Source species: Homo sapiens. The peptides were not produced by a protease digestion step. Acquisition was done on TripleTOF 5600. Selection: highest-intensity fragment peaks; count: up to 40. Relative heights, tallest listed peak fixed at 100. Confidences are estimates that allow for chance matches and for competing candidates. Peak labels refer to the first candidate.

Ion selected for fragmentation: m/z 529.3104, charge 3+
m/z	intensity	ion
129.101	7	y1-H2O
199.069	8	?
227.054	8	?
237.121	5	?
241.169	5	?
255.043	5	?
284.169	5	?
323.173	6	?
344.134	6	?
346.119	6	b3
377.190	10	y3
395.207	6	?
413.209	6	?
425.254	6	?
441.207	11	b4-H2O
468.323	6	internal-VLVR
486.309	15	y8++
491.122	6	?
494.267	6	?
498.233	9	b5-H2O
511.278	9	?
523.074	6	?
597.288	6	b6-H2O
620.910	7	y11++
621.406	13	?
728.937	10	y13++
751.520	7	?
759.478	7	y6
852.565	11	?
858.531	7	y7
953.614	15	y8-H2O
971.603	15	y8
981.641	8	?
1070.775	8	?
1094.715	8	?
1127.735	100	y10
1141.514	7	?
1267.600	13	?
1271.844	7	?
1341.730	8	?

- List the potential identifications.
  1) EDTIGVLVRLITEK: very strong

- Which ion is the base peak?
  m/z 1127.735 is labelled y10, which refers to the last 10 residues (GVLVRLITEK), charge 1+.

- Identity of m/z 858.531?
  m/z 858.531 is y7: the last 7 residues (VRLITEK), charge 1+.

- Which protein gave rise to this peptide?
  Tumor necrosis factor receptor superfamily member 19L (RELT, Q969Z4), residues 221 to 234.